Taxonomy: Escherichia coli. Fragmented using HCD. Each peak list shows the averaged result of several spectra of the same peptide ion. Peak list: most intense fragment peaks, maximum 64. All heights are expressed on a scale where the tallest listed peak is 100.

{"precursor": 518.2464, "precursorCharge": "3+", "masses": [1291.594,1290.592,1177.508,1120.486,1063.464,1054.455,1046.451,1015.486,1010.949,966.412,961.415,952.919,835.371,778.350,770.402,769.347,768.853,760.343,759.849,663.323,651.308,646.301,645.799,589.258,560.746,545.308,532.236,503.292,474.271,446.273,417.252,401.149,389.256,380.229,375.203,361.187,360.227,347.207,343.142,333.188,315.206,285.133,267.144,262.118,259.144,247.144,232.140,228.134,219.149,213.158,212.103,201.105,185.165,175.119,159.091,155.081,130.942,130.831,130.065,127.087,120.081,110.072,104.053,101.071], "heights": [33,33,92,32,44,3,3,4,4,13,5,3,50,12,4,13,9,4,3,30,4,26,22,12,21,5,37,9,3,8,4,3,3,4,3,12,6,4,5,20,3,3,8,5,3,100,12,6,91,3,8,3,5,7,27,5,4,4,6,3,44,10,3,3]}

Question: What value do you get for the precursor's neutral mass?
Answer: In daltons, 1551.717, from (m/z − 1.00728) × 3.

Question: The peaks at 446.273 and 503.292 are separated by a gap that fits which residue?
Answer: Spacing 57.019 -> glycine (G), residue mass 57.021.

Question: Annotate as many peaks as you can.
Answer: imm(M) (104.053); imm(F) (120.081); GP-CO internal (127.087); GP internal (155.081); y1 (175.119); VI-CO internal (185.165); GGP internal (212.103); VI internal (213.158); a2 (219.149); IGG internal (228.134); y2 (232.140); b2 (247.144); y3 (333.188); b3 (360.227); a4 (389.256); b4 (417.252); y4 (446.273); b5 (474.271); y5 (503.292); y6-NH3 (646.301); y6 (663.323); y7-H2O (760.343); y7 (778.350); y8 (835.371)

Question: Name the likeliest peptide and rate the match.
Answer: FVIGGPM[+15.9949]GDC[+57.0215]GLTGR, probability 0.95

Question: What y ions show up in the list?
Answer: y1, y2, y3, y4, y5, y6, y7 and y8.

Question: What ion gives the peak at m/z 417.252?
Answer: It is b4 at m/z 417.252: the first 4 residues (FVIG), charge 1+.